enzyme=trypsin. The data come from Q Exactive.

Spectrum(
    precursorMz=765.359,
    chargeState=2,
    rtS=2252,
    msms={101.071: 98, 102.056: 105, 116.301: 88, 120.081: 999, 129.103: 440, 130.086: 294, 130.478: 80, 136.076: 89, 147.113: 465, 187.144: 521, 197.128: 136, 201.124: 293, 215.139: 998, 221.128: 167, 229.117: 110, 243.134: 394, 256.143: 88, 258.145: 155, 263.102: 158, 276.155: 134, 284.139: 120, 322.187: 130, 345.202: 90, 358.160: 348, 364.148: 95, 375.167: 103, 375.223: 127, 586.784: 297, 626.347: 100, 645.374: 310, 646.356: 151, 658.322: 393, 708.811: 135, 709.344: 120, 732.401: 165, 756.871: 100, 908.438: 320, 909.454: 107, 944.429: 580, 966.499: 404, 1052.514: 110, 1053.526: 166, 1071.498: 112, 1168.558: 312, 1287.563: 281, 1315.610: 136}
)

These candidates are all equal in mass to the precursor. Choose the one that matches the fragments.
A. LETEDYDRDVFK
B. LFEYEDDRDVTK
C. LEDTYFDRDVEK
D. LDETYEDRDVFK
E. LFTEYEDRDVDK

Select C (LEDTYFDRDVEK). Match counts for b and y ions: 4 for A, 2 for B, 11 for C, 7 for D and 2 for E.

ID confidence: 99%
Fragment assignments: 147.113 = y1 | 276.155 = y2 | 375.223 = y3 | 646.356 = y5 | 908.438 = y7 | 1071.498 = y8 | 586.784 = y9^2 | 1287.563 = y10 | 708.811 = y11^2 | 243.134 = b2 | 358.160 = b3 | 129.103 = y1-18 | 130.086 = y1-17 | 258.145 = y2-18 | 215.139 = a2 | 201.124 = internal VE-28 | 229.117 = internal VE | 263.102 = internal FD | 102.056 = Imm-E | 120.081 = Imm-F | 136.076 = Imm-Y